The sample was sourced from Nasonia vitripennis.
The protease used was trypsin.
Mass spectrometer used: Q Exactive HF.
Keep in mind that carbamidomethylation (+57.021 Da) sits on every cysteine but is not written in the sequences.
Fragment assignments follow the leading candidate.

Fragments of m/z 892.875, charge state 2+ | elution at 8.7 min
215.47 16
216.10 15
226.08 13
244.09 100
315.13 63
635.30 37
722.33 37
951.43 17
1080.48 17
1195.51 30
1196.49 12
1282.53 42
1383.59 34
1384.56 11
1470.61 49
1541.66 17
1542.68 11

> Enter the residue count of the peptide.
A total of 17 residues.

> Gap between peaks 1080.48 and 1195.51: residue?
Gap 115.03: aspartate (D), residue mass 115.03.

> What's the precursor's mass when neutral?
By the relation M = (m/z − 1.00728) × 2, M is 1783.735 Da.

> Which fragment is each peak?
[(635.30, "y6"), (722.33, "y7"), (951.43, "y9"), (1080.48, "y10"), (1195.51, "y11"), (1282.53, "y12"), (1383.59, "y13"), (1470.61, "y14"), (1541.66, "y15"), (244.09, "b2"), (315.13, "b3"), (226.08, "b2-H2O"), (216.10, "a2")]

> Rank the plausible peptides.
NEASTSDETQSGTDNTK [very strong]

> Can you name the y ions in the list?
y6, y7, y9, y10, y11, y12, y13, y14 and y15.

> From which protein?
UV excision repair protein RAD23 (A0A7M7GG87), residues 76 to 92.

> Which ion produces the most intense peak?
m/z 244.09 is b2: the first 2 residues (NE), charge 1+.